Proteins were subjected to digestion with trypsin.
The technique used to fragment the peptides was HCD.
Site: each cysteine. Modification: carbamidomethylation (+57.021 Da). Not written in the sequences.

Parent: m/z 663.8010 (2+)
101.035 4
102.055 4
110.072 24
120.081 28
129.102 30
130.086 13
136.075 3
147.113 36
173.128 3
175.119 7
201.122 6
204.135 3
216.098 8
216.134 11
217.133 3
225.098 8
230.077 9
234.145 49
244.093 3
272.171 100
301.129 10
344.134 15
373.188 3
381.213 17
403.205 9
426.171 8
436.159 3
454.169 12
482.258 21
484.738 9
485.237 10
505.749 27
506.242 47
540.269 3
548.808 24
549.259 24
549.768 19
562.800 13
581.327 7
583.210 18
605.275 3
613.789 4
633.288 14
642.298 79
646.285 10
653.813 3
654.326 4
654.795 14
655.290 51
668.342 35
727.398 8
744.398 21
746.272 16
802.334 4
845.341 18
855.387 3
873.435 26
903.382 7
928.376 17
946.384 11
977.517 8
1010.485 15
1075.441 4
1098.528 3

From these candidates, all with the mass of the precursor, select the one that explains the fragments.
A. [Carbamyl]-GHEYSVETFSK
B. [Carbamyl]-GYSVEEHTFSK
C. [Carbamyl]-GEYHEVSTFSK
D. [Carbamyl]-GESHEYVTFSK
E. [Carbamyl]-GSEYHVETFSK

The peptide is [Carbamyl]-GESHEYVTFSK (D). b and y ions that find a matching peak: 8 for A, 8 for B, 10 for C, 18 for D and 10 for E.

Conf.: 99%
Peak labels:
ion	m/z
y1	147.113
y2	234.145
y3	381.213
y4	482.258
y5	581.327
y6	744.398
y7	873.435
y8	1010.485
y8(2+)	505.749
y9(2+)	549.259
y10(2+)	613.789
b1	101.035
b2	230.077
b4	454.169
b5	583.210
b6	746.272
b7	845.341
b8	946.384
y1-18	129.102
y1-17	130.086
y2-18	216.134
y10-17(2+)	605.275
b4-18	436.159
b8-18	928.376
b9-18	1075.441
a4	426.171
prec-18(2+)	654.795
prec-17(2+)	655.290
internal-VT-28	173.128
internal-VT	201.122
internal-SH	225.098
immonium E	102.055
immonium H	110.072
immonium F	120.081
immonium Y	136.075